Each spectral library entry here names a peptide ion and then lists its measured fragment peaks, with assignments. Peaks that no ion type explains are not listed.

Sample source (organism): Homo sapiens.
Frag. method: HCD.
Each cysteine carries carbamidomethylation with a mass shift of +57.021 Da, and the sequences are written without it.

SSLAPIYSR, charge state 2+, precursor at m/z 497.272
136.076 | 4 <Imm-Y>
147.077 | 9 <a2>
157.062 | 4 <b2-H2O>
157.134 | 3 <int. LA-CO>
158.093 | 2 <y1-NH3>
173.129 | 3 <int. SL-CO>
175.072 | 12 <b2>
175.119 | 15 <y1>
183.150 | 20 <int. PI-CO>
185.129 | 3 <int. LA>
201.124 | 9 <int. SL>
211.145 | 10 <int. PI>
262.152 | 2 <y2>
270.146 | 87 <b3-H2O>
288.156 | 23 <b3>
318.180 | 3 <y5²⁺>
331.196 | 2 <a4>
341.180 | 2 <b4-H2O>
359.195 | 5 <b4>
374.209 | 3 <int. PIY>
408.191 | 3 <y3-NH3>
425.213 | 17 <y3>
538.301 | 10 <y4>
618.328 | 3 <y5-NH3>
635.354 | 100 <y5>
706.391 | 26 <y6>
819.472 | 4 <y7>
P(correct): 0.99

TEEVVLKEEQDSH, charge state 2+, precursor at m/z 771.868
110.070 | 14 <Imm-H>
156.077 | 51 <y1>
203.103 | 37 <a2>
231.097 | 75 <b2>
243.109 | 33 <y2>
358.137 | 12 <y3>
360.140 | 100 <b3>
431.213 | 38 <a4>
459.208 | 54 <b4>
558.276 | 16 <b5>
615.236 | 16 <y5>
726.270 | 13 <y6-H2O>
744.278 | 29 <y6>
872.374 | 38 <y7>
985.457 | 42 <y8>
1084.526 | 35 <y9>
1183.594 | 14 <y10>
P(correct): 0.99

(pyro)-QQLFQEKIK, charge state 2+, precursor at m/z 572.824
120.082 | 42 <Imm-F>
129.103 | 62 <y1-H2O>
130.087 | 20 <y1-NH3>
147.113 | 29 <y1>
212.103 | 16 <a2>
222.088 | 6 <b2-H2O>
233.166 | 22 <int. LF-CO>
240.099 | 88 <b2>
242.150 | 9 <int. QL>
242.186 | 18 <y2-H2O>
258.110 | 17 <int. QE>
261.161 | 7 <int. LF>
276.135 | 20 <int. FQ>
325.188 | 32 <a3>
353.183 | 100 <b3>
388.293 | 25 <y3>
389.219 | 8 <int. QLF>
396.737 | 11 <y6²⁺>
405.178 | 26 <int. FQE>
453.278 | 17 <y7²⁺>
472.258 | 7 <a4>
500.253 | 18 <b4>
517.338 | 33 <y4>
518.262 | 16 <int. LFQE>
564.307 | 6 <p-NH3²⁺>
627.383 | 21 <y5-H2O>
628.375 | 34 <y5-NH3>
645.396 | 41 <y5>
792.464 | 74 <y6>
905.552 | 20 <y7>
P(correct): 0.90
Other candidates: (pyro)-QQLFQEIKK, probability 0.05

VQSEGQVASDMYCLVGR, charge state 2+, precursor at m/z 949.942
136.075 | 14 <Imm-Y>
175.119 | 44 <y1>
200.139 | 13 <a2>
211.108 | 30 <b2-NH3>
228.134 | 100 <b2>
232.140 | 77 <y2>
274.103 | 12 <int. SEG>
285.155 | 17 <int. GQV>
297.155 | 21 <b3-H2O>
315.166 | 23 <b3>
331.209 | 32 <y3>
402.160 | 33 <int. QSEG>
426.197 | 17 <b4-H2O>
444.207 | 13 <b4>
444.291 | 26 <y4>
483.216 | 22 <b5-H2O>
484.201 | 12 <b5-NH3>
501.230 | 25 <b5>
604.322 | 31 <y5>
612.257 | 16 <b6-NH3>
629.282 | 23 <b6>
767.387 | 46 <y6>
898.427 | 81 <y7>
983.437 | 18 <b10-H2O>
P(correct): 0.99